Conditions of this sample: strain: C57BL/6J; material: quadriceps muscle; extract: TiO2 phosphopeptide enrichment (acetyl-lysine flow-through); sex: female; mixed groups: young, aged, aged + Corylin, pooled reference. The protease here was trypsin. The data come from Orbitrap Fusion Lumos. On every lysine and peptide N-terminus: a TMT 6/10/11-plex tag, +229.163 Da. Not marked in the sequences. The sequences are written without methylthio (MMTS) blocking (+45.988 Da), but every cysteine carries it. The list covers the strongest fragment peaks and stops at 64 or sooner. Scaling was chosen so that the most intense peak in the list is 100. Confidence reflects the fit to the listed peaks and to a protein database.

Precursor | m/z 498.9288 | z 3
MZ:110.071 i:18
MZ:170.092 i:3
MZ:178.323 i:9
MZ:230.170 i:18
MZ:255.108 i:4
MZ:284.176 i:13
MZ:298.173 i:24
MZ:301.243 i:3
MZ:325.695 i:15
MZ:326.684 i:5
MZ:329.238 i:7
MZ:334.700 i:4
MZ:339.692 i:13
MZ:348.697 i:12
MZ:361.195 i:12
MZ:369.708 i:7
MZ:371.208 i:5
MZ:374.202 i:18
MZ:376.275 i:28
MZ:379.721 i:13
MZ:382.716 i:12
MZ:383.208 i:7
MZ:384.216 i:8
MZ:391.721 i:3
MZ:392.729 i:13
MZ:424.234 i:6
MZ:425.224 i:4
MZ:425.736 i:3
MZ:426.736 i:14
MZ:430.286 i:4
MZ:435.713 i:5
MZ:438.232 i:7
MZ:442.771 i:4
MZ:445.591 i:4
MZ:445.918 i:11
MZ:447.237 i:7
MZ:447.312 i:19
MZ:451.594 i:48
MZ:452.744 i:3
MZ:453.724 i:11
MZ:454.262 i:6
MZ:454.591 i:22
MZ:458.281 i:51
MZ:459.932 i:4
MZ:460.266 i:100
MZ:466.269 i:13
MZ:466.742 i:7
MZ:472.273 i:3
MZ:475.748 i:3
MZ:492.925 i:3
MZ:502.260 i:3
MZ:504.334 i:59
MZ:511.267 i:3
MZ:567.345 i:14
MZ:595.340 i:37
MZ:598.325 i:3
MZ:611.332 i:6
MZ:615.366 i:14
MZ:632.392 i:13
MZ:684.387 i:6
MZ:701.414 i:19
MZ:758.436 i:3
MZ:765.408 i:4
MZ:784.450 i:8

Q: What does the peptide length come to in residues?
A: Length: 9 residues.

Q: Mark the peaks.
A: 504.334: y(3); 458.281: b(2); 595.340: b(3); 376.275: y(1); 298.173: b(3)^2+; 701.414: y(5)-H3PO4; 447.312: y(2); 230.170: cleaved tag; 110.071: imm. H; 567.345: a(3); 615.366: y(4)-NH3; 632.392: y(4); 466.269: parent-H3PO4^3+; 339.692: b(4)-H2O^2+; 348.697: b(4)^2+; 447.237: b(6)-H3PO4^2+; 383.208: b(5)-H3PO4^2+; 329.238: b(1); 765.408: b(5)-H3PO4; 430.286: a(2); 492.925: parent-H2O^3+; 301.243: a(1); 511.267: b(8)-H3PO4^2+; 475.748: b(7)-H3PO4^2+

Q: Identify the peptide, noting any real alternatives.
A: VEHTS(+79.97)QGAK
Confidence: 0.95

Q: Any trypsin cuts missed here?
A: It has none.

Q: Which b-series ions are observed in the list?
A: b1, b2, b3 and b4.

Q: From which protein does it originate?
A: Glycogen phosphorylase, muscle form (Pygm, Q9WUB3), residues 207 to 215; the same sequence is also encoded elsewhere (other genes: 1).

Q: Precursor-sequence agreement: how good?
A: The theoretical value, m/z 498.9288, yields a relative error of 0.0 ppm.